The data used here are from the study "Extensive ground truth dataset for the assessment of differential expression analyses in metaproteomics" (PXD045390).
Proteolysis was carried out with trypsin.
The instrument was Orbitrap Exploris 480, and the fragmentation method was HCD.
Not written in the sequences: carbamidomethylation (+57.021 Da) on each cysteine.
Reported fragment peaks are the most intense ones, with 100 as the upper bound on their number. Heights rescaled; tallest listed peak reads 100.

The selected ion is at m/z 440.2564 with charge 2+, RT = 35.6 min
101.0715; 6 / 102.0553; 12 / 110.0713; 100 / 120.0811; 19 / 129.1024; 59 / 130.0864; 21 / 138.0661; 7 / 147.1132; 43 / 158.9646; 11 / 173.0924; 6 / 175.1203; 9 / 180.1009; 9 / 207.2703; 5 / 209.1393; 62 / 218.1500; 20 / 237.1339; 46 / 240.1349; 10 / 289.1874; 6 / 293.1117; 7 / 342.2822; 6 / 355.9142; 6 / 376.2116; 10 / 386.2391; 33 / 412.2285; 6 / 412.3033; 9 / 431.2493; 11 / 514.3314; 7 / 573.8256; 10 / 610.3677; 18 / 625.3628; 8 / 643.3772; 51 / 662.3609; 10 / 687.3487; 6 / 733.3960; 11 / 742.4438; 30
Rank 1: HVEKPAAK
Confidence: firm, 99%
Mods: none | Chemical formula: C39H66N12O11 | Error: +1.0 ppm | Explained intensity: 78% | Bonds covered: 7 of 7 | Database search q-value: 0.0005 | Cleavage: one end was not made by the enzyme
Labelled peaks:
110.07,imm H
209.14,a2
129.10,y1-H2O
643.38,y6
237.13,b2
147.11,y1
386.24,y4
742.44,y7
130.09,y1-NH3
218.15,y2
102.06,imm E
431.25,p-H2O(2+)
733.40,b7
240.13,internal PAA
662.36,b6
625.36,y6-H2O
514.33,y5
289.19,y3